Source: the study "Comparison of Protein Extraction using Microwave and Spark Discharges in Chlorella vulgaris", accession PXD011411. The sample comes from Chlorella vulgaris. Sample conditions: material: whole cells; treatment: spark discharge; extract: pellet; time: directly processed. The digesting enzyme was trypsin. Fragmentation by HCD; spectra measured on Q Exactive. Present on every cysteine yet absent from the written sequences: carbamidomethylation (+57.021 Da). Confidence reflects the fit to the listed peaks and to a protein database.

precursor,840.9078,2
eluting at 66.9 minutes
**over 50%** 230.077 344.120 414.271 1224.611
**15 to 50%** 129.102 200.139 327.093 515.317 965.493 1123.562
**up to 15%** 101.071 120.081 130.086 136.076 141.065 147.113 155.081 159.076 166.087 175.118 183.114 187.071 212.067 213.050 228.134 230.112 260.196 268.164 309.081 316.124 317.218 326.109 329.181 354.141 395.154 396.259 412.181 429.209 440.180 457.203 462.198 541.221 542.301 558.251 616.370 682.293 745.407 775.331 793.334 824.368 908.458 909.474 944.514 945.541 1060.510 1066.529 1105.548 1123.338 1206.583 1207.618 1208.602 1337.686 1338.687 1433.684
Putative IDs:
* DNNITGTGYETTPGLK (99%)
Modified residues: none
Chemical formula: C71H113N19O28
Precursor mass error: +0.5 ppm
Explained intensity: 85%
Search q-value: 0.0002
From protein: Uncharacterized protein (D9Q98_002274, A0A9D4TWJ1)
Protein positions: 154-169
Organism: Chlorella vulgaris
Observed mass: 1679.801 Da
Residues the ladder does not order: D1-N2, G8-Y9
Assignments: y1-H2O at 129.102, y1-NH3 at 130.086, imm Y at 136.076, TG-H2O internal at 141.065, y1 at 147.113, PG internal at 155.081, TG internal at 159.076, NI-CO internal at 200.139, b2-H2O at 212.067, b2-NH3 at 213.050, NI internal at 228.134, b2 at 230.077, y2 at 260.196, PGL internal at 268.164, a3 at 316.124, y3 at 317.218, b3-H2O at 326.109, b3-NH3 at 327.093, NIT internal at 329.181, b3 at 344.120, y4-H2O at 396.259, y4 at 414.271, a4 at 429.209, b4-NH3 at 440.180, b4 at 457.203, y5 at 515.317, b5-NH3 at 541.221, b5 at 558.251, y6 at 616.370, y7 at 745.407, y9 at 965.493, y10 at 1066.529, y11-H2O at 1105.548, y11 at 1123.562, y12 at 1224.611, y13 at 1337.686, y13 iso1 at 1338.687